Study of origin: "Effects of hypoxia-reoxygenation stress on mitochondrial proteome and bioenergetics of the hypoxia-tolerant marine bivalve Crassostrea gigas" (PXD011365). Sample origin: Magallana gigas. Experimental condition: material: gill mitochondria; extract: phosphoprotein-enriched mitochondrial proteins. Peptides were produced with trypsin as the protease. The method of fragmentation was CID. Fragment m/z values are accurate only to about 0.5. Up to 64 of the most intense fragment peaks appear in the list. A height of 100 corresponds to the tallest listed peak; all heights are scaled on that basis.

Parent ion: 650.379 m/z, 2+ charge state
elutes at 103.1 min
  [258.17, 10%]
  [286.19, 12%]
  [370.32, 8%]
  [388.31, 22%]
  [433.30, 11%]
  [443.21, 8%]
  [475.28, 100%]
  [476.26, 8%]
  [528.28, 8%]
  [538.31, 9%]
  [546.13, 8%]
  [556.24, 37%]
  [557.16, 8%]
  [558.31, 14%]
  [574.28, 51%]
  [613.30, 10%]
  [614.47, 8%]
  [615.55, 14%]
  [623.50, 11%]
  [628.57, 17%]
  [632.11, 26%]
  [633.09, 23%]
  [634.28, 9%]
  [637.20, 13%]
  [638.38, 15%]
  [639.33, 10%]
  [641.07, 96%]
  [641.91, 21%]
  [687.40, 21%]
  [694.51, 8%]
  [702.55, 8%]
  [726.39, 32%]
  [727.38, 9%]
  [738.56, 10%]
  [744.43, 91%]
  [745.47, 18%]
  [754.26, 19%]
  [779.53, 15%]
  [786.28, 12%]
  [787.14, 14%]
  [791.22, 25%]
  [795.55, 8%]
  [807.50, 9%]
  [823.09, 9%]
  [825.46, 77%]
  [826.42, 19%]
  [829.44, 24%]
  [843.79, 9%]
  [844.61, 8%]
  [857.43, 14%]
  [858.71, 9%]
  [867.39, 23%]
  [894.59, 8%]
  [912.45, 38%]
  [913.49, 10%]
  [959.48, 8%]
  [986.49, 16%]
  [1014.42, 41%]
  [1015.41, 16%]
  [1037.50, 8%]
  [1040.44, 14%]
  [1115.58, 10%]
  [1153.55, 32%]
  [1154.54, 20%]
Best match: ALEELGLVSQIK, 0.99
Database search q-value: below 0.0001 | Observed mass: 1298.743 Da | Residues the ladder does not order: A1-L2
Ions assigned: 286.19 (a3), 370.32 (y3-H2O), 388.31 (y3), 443.21 (b4), 475.28 (y4), 476.26 (y4 M+1), 528.28 (a5), 538.31 (b5-H2O), 556.24 (b5), 557.16 (b5 M+1), 558.31 (y10²⁺), 574.28 (y5), 613.30 (b6), 641.07 (prec-H2O²⁺), 687.40 (y6), 726.39 (b7), 744.43 (y7), 745.47 (y7 M+1), 807.50 (b8-H2O), 825.46 (b8), 826.42 (b8 M+1), 857.43 (y8), 894.59 (b9-H2O), 912.45 (b9), 913.49 (b9 M+1), 986.49 (y9), 1040.44 (b10), 1115.58 (y10), 1153.55 (b11), 1154.54 (b11 M+1)